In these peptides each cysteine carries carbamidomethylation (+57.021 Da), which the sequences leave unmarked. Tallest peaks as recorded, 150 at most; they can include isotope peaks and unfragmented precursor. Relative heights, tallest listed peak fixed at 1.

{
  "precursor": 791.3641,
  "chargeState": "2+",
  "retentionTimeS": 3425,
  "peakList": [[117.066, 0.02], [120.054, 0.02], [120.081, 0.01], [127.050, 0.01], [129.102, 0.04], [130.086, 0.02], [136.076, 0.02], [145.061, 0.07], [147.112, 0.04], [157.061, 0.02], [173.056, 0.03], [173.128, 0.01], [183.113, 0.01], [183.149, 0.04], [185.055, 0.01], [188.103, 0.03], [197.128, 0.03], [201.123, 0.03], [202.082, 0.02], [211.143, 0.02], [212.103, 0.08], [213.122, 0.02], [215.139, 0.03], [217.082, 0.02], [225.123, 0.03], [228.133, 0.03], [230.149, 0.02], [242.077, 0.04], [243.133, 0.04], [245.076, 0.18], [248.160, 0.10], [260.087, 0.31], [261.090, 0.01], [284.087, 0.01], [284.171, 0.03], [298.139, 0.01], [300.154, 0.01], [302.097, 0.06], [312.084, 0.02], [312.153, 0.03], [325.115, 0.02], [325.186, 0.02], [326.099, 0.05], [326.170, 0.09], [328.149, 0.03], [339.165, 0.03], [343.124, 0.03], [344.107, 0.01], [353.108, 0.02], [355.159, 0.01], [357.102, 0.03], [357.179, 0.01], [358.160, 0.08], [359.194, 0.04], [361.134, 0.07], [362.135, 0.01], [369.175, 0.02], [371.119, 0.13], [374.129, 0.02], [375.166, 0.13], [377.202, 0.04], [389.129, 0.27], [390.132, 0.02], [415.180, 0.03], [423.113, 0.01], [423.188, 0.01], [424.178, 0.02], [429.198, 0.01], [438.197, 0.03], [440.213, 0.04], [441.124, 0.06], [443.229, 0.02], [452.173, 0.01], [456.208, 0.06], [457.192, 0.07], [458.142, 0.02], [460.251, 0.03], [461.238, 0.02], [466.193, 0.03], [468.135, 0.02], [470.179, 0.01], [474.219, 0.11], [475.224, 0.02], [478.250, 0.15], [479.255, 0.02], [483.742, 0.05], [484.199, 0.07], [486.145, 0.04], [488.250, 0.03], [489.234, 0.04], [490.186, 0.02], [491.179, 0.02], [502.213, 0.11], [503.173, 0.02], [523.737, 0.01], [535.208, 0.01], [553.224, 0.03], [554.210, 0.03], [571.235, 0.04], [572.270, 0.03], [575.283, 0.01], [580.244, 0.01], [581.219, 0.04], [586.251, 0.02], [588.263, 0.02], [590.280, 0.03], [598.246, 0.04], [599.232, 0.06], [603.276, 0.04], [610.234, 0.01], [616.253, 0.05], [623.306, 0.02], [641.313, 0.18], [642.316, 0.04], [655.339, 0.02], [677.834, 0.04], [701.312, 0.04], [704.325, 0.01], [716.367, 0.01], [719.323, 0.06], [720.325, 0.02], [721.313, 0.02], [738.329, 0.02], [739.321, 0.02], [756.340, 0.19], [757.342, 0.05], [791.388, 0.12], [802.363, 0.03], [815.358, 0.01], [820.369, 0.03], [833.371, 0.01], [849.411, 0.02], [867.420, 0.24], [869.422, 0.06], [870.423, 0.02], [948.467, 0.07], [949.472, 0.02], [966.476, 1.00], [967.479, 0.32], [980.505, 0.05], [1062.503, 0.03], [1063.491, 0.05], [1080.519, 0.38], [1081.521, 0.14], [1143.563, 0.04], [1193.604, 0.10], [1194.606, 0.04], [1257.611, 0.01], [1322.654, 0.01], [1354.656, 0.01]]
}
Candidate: SGDELNPIDYTETK (confidence 0.99)
Mods: none
Theoretical neutral mass: 1580.7206 Da
Error: -4.4 ppm
Share of listed intensity explained: 71%
Bond coverage: 12 of 13
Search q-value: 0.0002
From protein: Tetratricopeptide repeat domain protein (PBR_1988, D8DWF6)
Protein's organism: Segatella baroniae
Neutral mass: 1580.714 Da
Residues whose order the peaks leave open: S1-G2
What each peak is: [(117.066, "a2"), (127.050, "b2-H2O"), (129.102, "y1-H2O"), (130.086, "y1-NH3"), (136.076, "Y immonium"), (145.061, "b2"), (147.112, "y1"), (173.056, "internal GD"), (183.149, "internal PI-CO"), (211.143, "internal PI"), (212.103, "internal NP"), (215.139, "internal EL-CO"), (217.082, "internal DE-CO"), (225.123, "internal EL-H2O"), (228.133, "internal LN"), (230.149, "y2-H2O"), (242.077, "b3-H2O"), (243.133, "internal EL"), (245.076, "internal DE"), (248.160, "y2"), (260.087, "b3"), (261.090, "b3 M+1"), (284.087, "internal GDE-H2O"), (302.097, "internal GDE"), (325.186, "internal LNP"), (326.170, "internal PID"), (339.165, "internal ELN-H2O"), (357.179, "internal ELN"), (358.160, "internal DEL"), (359.194, "y3-H2O"), (361.134, "a4"), (362.135, "a4 M+1"), (371.119, "b4-H2O"), (377.202, "y3"), (389.129, "b4"), (390.132, "b4 M+1"), (415.180, "internal GDEL"), (440.213, "internal NPID"), (474.219, "a5"), (475.224, "a5 M+1"), (478.250, "y4"), (479.255, "y4 M+1"), (483.742, "y8^2+"), (484.199, "b5-H2O"), (489.234, "internal PIDY"), (502.213, "b5"), (588.263, "a6"), (590.280, "internal PIDYT"), (598.246, "b6-H2O"), (599.232, "b6-NH3"), (616.253, "b6"), (623.306, "y5-H2O"), (641.313, "y5"), (642.316, "y5 M+1"), (719.323, "internal PIDYTE"), (720.325, "internal PIDYTE M+1"), (738.329, "y6-H2O"), (756.340, "y6"), (757.342, "y6 M+1"), (869.422, "y7"), (870.423, "y7 M+1"), (948.467, "y8-H2O"), (949.472, "y8-H2O M+1"), (966.476, "y8"), (967.479, "y8 M+1"), (1062.503, "y9-H2O"), (1063.491, "y9-NH3"), (1080.519, "y9"), (1081.521, "y9 M+1"), (1193.604, "y10"), (1194.606, "y10 M+1"), (1322.654, "y11")]

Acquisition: The origin of the sample is Segatella baroniae B14. The sample: strain: B14; material: cells; medium: M2-B. The protease used was trypsin. Fragmentation: HCD; instrument: Q Exactive HF.